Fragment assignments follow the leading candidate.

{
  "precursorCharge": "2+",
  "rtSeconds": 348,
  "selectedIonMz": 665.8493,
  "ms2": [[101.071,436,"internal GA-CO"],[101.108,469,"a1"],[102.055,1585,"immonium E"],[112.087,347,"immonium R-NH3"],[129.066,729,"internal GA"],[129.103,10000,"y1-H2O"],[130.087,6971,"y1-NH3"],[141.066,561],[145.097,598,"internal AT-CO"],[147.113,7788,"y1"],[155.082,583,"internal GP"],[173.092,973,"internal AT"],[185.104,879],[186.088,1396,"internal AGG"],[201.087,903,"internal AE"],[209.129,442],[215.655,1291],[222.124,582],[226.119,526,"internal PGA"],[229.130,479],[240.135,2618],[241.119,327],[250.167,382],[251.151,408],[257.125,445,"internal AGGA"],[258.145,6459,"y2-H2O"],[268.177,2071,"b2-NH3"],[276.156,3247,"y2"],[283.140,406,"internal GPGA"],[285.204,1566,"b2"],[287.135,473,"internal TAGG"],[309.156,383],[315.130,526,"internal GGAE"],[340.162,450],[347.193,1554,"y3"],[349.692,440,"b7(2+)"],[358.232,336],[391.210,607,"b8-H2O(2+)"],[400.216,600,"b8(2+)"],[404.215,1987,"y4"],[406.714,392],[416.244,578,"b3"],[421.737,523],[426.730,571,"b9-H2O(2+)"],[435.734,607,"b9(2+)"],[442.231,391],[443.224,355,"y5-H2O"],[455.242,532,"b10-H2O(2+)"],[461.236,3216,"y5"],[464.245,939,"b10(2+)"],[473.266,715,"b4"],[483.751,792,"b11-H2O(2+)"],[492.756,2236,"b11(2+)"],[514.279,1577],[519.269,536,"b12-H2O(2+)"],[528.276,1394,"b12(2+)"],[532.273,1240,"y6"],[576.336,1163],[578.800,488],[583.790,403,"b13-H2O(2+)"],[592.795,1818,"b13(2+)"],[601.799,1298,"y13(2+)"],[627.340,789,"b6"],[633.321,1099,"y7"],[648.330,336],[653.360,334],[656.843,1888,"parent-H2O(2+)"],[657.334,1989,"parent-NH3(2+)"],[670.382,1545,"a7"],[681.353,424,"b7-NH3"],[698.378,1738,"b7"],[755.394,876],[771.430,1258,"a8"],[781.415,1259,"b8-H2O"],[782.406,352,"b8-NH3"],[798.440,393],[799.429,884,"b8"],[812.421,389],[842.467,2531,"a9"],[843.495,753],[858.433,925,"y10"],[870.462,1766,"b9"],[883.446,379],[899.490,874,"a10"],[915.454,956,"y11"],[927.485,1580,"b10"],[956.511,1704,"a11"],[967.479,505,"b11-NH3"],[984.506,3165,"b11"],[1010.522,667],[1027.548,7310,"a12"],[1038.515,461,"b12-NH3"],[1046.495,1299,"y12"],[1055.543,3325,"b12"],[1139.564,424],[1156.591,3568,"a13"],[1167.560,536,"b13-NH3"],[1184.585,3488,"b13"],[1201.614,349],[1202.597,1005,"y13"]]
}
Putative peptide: KRMGPGATAGGAEK 99%
Mods: none; Molecular formula: C54H95N19O18S; Precursor mass error: +1.3 ppm; Bonds covered: 12 of 13; Protein match: Ras-related protein Rab-1A (Rab1a, P62821); Residues: 174-187; Species: Mus musculus; Neutral mass: 1329.684 Da

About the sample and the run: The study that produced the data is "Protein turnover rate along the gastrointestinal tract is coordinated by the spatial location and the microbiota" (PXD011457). The sample originates from Mus musculus. Sample conditions: fraction: SAX fraction pH 11. For digestion, trypsin was used. The method of fragmentation was HCD.